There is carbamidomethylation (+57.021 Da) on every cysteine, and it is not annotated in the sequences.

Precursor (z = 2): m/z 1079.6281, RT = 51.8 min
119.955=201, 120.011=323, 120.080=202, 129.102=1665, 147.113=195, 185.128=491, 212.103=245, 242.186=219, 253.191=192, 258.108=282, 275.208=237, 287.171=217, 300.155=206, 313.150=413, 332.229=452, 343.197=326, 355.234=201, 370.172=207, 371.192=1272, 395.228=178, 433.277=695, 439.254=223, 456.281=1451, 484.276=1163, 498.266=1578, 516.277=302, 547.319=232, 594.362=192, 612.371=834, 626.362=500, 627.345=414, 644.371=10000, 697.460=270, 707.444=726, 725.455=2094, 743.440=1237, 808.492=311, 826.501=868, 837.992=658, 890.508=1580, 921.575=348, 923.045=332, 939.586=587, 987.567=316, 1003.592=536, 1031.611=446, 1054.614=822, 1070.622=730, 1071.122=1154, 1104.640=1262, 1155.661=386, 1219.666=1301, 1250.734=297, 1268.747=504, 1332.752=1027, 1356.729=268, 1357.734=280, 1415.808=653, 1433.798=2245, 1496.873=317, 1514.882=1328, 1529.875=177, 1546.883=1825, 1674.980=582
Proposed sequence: LAEGLKLTLDTIFVPNTGKK
Confidence: 0.99
PTMs: none
Formula: C99H168N24O29
Error: +0.3 ppm
Bond coverage: 18 of 19
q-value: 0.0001
Precursor neutral mass: 2157.242 Da
Annotation:
147.113  y1
275.208  y2
332.229  y3
433.277  y4
547.319  y5
644.371  y6
743.440  y7
890.508  y8
1003.592  y9
1104.640  y10
1219.666  y11
1332.752  y12
1433.798  y13
1546.883  y14
1674.980  y15
837.992  y15^2
923.045  y17^2
987.567  y18^2
185.128  b2
371.192  b4
484.276  b5
612.371  b6
725.455  b7
826.501  b8
939.586  b9
1054.614  b10
1155.661  b11
1268.747  b12
1415.808  b13
1514.882  b14
129.102  y1-18
626.362  y6-18
627.345  y6-17
594.362  b6-18
707.444  b7-18
808.492  b8-18
921.575  b9-18
1250.734  b12-18
1496.873  b14-18
343.197  a4
456.281  a5
697.460  a7
1070.622  p-18^2
1071.122  p-17^2
212.103  int PN
242.186  int LK
258.108  int AEG
287.171  int TGK
300.155  int EGL
313.150  int PNT
370.172  int PNTG
498.266  int PNTGK
120.080  imm. F

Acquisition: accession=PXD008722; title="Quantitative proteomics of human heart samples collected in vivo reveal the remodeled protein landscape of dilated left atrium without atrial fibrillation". Sampled organism(s): Homo sapiens. Recorded for this sample: material: right atrium biopsy; clinical group: mitral valve regurgitation; fraction: 6. The proteins had been digested by trypsin. Instrument: Q Exactive, HCD.